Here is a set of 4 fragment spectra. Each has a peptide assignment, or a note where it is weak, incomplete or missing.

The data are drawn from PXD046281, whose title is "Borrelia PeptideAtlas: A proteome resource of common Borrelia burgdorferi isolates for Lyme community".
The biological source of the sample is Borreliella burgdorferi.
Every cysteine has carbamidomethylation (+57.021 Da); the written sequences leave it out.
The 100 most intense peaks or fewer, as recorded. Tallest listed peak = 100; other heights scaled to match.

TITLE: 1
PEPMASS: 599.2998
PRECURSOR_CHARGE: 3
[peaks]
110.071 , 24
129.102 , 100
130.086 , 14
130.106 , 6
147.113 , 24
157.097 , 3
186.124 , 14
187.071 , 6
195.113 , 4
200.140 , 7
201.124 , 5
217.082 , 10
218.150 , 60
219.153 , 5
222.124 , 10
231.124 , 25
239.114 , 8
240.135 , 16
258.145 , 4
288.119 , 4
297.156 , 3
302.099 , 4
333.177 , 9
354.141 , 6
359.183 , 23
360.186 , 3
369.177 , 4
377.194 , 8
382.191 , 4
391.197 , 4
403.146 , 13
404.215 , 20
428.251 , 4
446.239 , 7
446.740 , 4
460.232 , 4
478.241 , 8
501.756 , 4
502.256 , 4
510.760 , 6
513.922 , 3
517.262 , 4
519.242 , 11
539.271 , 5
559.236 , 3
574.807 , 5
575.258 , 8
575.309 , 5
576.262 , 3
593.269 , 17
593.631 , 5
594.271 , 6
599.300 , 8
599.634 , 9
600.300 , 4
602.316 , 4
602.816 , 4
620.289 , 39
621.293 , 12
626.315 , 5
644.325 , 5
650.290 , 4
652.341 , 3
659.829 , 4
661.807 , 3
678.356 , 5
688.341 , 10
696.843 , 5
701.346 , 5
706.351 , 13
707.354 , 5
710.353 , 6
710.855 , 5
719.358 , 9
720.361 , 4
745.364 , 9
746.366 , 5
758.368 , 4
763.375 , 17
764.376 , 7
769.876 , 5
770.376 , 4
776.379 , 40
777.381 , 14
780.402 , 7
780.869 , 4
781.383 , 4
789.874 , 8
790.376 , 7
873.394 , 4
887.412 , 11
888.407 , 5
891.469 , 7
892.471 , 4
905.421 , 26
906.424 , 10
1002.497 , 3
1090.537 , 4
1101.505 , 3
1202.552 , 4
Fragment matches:
- 110.071: immonium H
- 129.102: y1-H2O
- 130.086: y1-NH3
- 130.106: y1-H2O iso1
- 147.113: y1
- 157.097: int(GV)
- 186.124: int(GK)
- 187.071: int(EG)
- 200.140: y2-H2O
- 201.124: y2-NH3
- 217.082: int(TD)
- 218.150: y2
- 219.153: y2 iso1
- 222.124: b2-H2O
- 239.114: int(HT)
- 240.135: b2
- 258.145: int(KE)
- 288.119: int(TDA)
- 302.099: int(DAD)
- 333.177: y3
- 354.141: int(HTD)
- 359.183: b3-H2O
- 360.186: b3-H2O iso1
- 377.194: b3
- 382.191: b7++
- 403.146: int(TDAD)
- 404.215: y4
- 428.251: int(LGKE)
- 446.239: b8++
- 446.740: b8++ iso1
- 460.232: b4-H2O
- 478.241: b4
- 501.756: b9-H2O++
- 502.256: b9-H2O++ iso1
- 510.760: b9++
- 517.262: y10++
- 519.242: y5
- 539.271: b10++
- 575.258: b5-H2O
- 576.262: b5-H2O iso1
- 593.269: b5
- 594.271: b5 iso1
- 599.300: parent+++
- 599.634: parent+++ iso1
- 602.316: y12++
- 602.816: y12++ iso1
- 620.289: y6
- 621.293: y6 iso1
- 659.829: y13++
- 678.356: a6
- 688.341: b6-H2O
- 696.843: b13++
- 701.346: y7-H2O
- 706.351: b6
- 707.354: b6 iso1
- 710.353: y14++
- 710.855: y14++ iso1
- 719.358: y7
- 720.361: y7 iso1
- 745.364: b7-H2O
- 746.366: b7-H2O iso1
- 758.368: y8-H2O
- 763.375: b7
- 764.376: b7 iso1
- 769.876: y15-H2O++
- 770.376: y15-H2O++ iso1
- 776.379: y8
- 777.381: y8 iso1
- 780.869: b15-H2O++
- 781.383: b15-H2O++ iso1
- 789.874: b15++
- 790.376: b15++ iso1
- 887.412: y9-H2O
- 888.407: y9-H2O iso1
- 891.469: b8
- 892.471: b8 iso1
- 905.421: y9
- 906.424: y9 iso1
- 1002.497: b9-H2O
- 1090.537: y11
Call: [Glu->pyro-Glu]-EKHTDLGKEGVTDADAK
Probability correct: 99%

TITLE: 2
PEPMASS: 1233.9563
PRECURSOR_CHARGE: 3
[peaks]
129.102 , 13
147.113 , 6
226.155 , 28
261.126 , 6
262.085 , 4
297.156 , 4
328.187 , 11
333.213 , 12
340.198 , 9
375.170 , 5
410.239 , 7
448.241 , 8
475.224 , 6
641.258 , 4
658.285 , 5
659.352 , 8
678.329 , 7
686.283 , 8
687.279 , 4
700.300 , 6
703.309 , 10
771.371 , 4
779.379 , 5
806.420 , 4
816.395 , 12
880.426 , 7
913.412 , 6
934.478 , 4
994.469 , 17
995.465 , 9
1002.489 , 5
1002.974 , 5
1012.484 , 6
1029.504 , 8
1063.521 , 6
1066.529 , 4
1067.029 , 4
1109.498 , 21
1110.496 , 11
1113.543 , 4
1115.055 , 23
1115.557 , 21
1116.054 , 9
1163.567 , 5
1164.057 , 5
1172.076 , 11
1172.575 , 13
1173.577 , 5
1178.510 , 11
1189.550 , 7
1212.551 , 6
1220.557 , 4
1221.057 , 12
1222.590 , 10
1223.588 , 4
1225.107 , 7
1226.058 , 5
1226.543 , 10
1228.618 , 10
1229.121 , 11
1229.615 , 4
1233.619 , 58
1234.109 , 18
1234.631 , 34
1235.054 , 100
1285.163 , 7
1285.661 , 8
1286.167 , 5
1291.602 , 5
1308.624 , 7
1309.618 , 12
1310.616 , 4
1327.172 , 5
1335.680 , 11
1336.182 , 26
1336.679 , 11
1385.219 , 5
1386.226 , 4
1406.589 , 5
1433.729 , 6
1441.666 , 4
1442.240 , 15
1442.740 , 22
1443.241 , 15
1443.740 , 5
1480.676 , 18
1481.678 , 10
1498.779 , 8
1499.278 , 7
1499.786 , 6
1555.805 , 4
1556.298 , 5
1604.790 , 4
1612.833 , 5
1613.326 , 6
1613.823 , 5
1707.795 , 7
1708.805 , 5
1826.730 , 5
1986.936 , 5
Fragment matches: none made
Call: unidentified

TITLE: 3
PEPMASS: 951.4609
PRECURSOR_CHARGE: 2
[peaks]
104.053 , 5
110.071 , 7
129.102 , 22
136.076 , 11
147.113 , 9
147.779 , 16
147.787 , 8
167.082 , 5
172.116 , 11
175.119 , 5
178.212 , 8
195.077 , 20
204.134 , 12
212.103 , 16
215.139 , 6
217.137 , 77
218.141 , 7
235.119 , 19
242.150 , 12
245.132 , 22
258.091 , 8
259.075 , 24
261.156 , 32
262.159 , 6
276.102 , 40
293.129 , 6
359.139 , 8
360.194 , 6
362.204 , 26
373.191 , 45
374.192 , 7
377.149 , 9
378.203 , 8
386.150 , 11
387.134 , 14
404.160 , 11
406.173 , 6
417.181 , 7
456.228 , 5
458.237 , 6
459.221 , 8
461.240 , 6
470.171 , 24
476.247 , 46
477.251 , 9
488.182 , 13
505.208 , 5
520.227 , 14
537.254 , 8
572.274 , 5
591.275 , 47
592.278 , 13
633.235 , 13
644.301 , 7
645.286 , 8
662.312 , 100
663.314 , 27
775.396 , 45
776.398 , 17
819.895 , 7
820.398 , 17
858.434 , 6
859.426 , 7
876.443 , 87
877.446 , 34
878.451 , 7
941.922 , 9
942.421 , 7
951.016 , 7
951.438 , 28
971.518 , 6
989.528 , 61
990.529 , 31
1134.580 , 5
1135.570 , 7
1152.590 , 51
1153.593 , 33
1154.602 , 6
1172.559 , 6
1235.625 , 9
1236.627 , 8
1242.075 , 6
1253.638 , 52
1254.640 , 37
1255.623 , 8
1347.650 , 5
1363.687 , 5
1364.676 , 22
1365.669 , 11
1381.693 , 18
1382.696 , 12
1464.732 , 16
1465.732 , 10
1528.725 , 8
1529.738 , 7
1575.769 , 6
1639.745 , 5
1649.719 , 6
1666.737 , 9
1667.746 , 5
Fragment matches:
- 104.053: immonium M
- 129.102: y1-H2O
- 136.076: immonium Y
- 147.113: y1
- 204.134: y2
- 215.139: int(LT)
- 217.137: a2
- 218.141: a2 iso1
- 242.150: int(IQ)
- 245.132: b2
- 261.156: y3
- 262.159: y3 iso1
- 276.102: int(QM[Oxidation])
- 359.139: int(M[Oxidation]QT-H2O)
- 360.194: int(TYL-H2O)
- 362.204: y4
- 373.191: b3
- 374.192: b3 iso1
- 377.149: int(M[Oxidation]QT)
- 378.203: int(TYL)
- 404.160: int(QM[Oxidation]Q)
- 456.228: b4-CH4SO
- 458.237: y5-H2O
- 459.221: y5-NH3
- 476.247: y5
- 477.251: y5 iso1
- 505.208: int(QM[Oxidation]QT)
- 520.227: b4
- 591.275: y6
- 592.278: y6 iso1
- 644.301: y7-H2O
- 645.286: y7-NH3
- 662.312: y7
- 663.314: y7 iso1
- 775.396: y8
- 776.398: y8 iso1
- 819.895: y15-H2O++
- 820.398: y15-H2O++ iso1
- 858.434: y9-H2O
- 859.426: y9-H2O iso1
- 876.443: y9
- 877.446: y9 iso1
- 878.451: y9 iso2
- 971.518: y10-H2O
- 989.528: y10
- 990.529: y10 iso1
- 1134.580: y11-H2O
- 1135.570: y11-NH3
- 1152.590: y11
- 1153.593: y11 iso1
- 1154.602: y11 iso2
- 1235.625: y12-H2O
- 1236.627: y12-H2O iso1
- 1253.638: y12
- 1254.640: y12 iso1
- 1255.623: y12 iso2
- 1363.687: y13-H2O
- 1364.676: y13-NH3
- 1365.669: y13-NH3 iso1
- 1381.693: y13
- 1382.696: y13 iso1
- 1464.732: y14-CH4SO
- 1465.732: y14-CH4SO iso1
- 1528.725: y14
- 1529.738: y14 iso1
Call: MIQM[Oxidation]QTYLTIADNTGGK at M+1
Probability correct: 99%

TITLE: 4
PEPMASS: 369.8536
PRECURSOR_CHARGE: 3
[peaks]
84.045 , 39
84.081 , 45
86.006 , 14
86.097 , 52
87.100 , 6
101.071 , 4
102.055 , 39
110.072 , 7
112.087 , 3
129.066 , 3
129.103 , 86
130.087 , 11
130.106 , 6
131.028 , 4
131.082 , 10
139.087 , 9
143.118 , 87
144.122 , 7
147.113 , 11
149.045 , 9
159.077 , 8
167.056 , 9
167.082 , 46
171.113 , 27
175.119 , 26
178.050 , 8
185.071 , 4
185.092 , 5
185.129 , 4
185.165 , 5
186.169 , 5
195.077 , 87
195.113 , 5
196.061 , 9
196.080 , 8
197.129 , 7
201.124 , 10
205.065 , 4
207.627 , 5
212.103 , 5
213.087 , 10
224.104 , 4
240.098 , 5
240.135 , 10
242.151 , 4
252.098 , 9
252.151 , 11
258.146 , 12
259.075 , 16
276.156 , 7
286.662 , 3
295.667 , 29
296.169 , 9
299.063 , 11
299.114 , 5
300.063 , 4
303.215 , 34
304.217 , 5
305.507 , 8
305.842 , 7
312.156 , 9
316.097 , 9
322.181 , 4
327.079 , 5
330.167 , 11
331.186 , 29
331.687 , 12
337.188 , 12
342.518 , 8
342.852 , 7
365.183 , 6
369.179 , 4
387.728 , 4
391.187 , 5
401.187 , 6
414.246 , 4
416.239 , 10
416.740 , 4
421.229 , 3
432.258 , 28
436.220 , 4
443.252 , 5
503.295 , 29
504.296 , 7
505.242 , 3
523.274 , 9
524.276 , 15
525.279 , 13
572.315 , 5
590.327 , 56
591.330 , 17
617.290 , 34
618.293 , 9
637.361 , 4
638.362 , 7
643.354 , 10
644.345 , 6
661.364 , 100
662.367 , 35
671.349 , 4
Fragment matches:
- 84.045: immonium E-H2O
- 84.081: immonium K-NH3
- 86.097: immonium L/I
- 87.100: immonium L/I iso1
- 102.055: a1
- 112.087: immonium R-NH3
- 175.119: y1
- 207.627: y3-H2O++
- 213.087: b2-CH4SO
- 242.151: int(GIA)
- 252.151: y4++
- 259.075: b2-H2O
- 286.662: y5-H2O++
- 295.667: y5++
- 296.169: y5++ iso1
- 303.215: y2
- 304.217: y2 iso1
- 316.097: b3-H2O
- 322.181: y6-H2O++
- 331.186: y6++
- 331.687: y6++ iso1
- 387.728: y7++
- 414.246: y3-H2O
- 416.239: y8++
- 416.740: y8++ iso1
- 432.258: y3
- 503.295: y4
- 504.296: y4 iso1
- 572.315: y5-H2O
- 590.327: y5
- 591.330: y5 iso1
- 643.354: y6-H2O
- 661.364: y6
- 662.367: y6 iso1
Call: EM[Oxidation]GIASAEKR
Probability correct: 99%